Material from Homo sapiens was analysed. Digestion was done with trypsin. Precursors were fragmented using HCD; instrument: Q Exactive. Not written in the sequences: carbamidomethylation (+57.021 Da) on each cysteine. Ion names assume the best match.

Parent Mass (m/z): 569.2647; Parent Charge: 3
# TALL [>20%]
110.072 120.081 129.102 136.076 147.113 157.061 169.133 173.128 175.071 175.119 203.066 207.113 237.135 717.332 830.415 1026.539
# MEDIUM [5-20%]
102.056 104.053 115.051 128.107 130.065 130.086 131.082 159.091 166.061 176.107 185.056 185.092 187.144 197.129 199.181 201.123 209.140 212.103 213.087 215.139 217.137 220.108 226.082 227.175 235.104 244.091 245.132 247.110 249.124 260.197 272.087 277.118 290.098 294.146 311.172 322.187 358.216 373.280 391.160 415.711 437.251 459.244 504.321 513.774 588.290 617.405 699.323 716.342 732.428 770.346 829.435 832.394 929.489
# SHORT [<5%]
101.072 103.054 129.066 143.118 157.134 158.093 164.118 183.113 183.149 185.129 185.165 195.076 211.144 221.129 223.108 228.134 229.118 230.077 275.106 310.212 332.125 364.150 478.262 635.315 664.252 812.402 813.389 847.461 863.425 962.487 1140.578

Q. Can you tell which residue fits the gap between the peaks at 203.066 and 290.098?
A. The distance between the peaks is 87.032, which fits the residue mass of serine (S), 87.032.

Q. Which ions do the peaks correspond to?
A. 175.119 [y1 +R]; 322.187 [y2 +F]; 459.244 [y3 +H]; 588.290 [y4 +Q[Deamidated]]; 717.332 [y5 +Q[Deamidated]]; 830.415 [y6 +L]; 415.711 [y6^2]; 929.489 [y7 +V]; 1026.539 [y8 +P]; 513.774 [y8^2]; 1140.578 [y9 +N]; 635.315 [y10^2 +E]; 203.066 [b2 +SD]; 290.098 [b3 +S]; 158.093 [y1-NH3]; 813.389 [y6-NH3]; 185.056 [b2-H2O]; 272.087 [b3-H2O]; 175.071 [a2]; 310.212 [internal-PVL]; 311.172 [internal-NPV]; 364.150 [internal-SFE]; 391.160 [internal-FEN]; 102.056 [imm E]; 110.072 [imm H]; 120.081 [imm F]

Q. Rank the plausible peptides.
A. SDSFENPVLQ[Deamidated]Q[Deamidated]HFR
Probability: 99%

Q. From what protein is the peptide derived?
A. X-ray repair cross-complementing protein 6 (XRCC6, P12956), residues 475 to 488.

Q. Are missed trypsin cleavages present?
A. Missed sites: 0.